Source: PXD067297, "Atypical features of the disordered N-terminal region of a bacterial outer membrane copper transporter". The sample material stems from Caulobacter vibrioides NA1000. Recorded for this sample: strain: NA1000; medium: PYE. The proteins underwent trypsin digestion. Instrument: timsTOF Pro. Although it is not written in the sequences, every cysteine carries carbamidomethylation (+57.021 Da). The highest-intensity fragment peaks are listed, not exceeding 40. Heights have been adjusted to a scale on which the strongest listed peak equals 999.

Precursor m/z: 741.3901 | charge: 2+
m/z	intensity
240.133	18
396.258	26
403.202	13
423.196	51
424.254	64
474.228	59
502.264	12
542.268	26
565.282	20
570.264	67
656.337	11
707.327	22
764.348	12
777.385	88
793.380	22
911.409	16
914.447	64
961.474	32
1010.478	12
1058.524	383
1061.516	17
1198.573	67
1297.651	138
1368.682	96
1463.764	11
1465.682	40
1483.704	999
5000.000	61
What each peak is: y7 at 793.380, y9 at 961.474, y10 at 1058.524, y11²⁺ at 565.282, y13 at 1297.651, y14 at 1368.682, b5 at 424.254, a5 at 396.258, internal APA at 240.133
Ranking:
1) LAPAAPPAPDFSTAR, 90%
Mods: none; Chemical formula: C67H104N18O20; Precursor mass error: -1.2 ppm; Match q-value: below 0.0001; From protein: ATP-dependent protease subunit (CCNA_02072, A0A0H3C846); Location: 19-33; Organism: Caulobacter vibrioides; Measured neutral mass: 1480.766 Da; Order not shown by the fragments: P3-A4, P7-A8, P9-R15
Likely co-fragmented peptide: DGIHFHGFVPSDR, 2+, precursor 742.36. Ions: b4 at 423.196, y4 at 474.228, b5 at 570.264, b6 at 707.327, b7 at 764.348, y7 at 777.385, b8 at 911.409, y8 at 914.447, b9 at 1010.478, y9 at 1061.516, y10 at 1198.573